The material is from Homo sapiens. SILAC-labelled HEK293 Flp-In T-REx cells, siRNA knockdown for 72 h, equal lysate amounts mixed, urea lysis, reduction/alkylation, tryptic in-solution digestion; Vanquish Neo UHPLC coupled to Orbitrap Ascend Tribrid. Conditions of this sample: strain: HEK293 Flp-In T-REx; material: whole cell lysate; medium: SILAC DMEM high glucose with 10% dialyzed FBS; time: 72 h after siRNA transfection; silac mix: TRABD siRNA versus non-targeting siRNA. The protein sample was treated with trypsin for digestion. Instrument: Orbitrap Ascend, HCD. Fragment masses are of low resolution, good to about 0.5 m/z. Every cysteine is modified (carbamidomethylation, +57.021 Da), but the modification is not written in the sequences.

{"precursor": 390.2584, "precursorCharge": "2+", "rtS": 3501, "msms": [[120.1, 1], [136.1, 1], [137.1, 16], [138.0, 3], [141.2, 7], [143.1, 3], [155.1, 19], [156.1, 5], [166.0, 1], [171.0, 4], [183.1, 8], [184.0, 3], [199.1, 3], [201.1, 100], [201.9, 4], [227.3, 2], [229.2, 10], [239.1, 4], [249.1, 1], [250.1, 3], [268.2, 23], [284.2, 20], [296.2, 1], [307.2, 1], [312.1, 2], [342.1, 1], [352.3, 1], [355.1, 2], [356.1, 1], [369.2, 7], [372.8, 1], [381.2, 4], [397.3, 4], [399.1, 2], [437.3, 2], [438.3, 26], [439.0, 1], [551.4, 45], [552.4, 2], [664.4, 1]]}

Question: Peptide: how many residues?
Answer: The peptide has 7 residues.

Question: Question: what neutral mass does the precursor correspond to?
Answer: Take the m/z, subtract 1.00728, multiply what remains by 2, and you get 778.502 Da.

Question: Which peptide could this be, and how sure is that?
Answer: DLLGIIK(+8.01) - 98%

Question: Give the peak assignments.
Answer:
mz,ion
155.1,y1
268.2,y2
438.3,y4
551.4,y5
229.2,b2
399.1,b4
137.1,y1-H2O
250.1,y2-H2O
201.1,a2
552.4,y5 iso1